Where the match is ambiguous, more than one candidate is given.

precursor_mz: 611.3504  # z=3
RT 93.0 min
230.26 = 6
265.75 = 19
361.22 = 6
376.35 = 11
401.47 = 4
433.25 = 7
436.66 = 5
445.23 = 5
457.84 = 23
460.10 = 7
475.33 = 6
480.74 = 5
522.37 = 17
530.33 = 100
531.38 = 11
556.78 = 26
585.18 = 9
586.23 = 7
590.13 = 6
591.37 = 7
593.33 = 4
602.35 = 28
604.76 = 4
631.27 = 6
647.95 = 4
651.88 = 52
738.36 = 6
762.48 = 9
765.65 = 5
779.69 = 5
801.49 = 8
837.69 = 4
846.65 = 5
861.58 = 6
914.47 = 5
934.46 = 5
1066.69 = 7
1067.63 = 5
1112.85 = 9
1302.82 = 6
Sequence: [+229.1629]-SVVATGGIEC[+57.0215]VPGK[+229.1629]
Chance of being right: 90%
Other possibilities: none in contention
Calculated mass: 1831.0279 Da
Precursor mass error: +0.8 ppm
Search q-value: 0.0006
Observed mass: 1831.029 Da
Order not shown by the fragments: S1-G7
Annotated peaks:
530.33 → y3
651.88 → b11++
602.35 → b10++
457.84 → b8++
265.75 → y3++
522.37 → b9++
376.35 → y1
531.38 → y3 isotope
801.49 → b7
433.25 → y2
1302.82 → b11
914.47 → b8
401.47 → b7++
593.33 → b10-H2O++

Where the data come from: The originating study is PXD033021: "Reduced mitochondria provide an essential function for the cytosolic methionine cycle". This sample is of Paratrimastix pyriformis origin. Recorded for this sample: material: cells; tmt channels: differential centrifugation subcellular fractions (LOPIT). The protein sample was treated with trypsin for digestion. Setup: Orbitrap Fusion, CID. Fragment masses are of low resolution, good to about 0.5 m/z.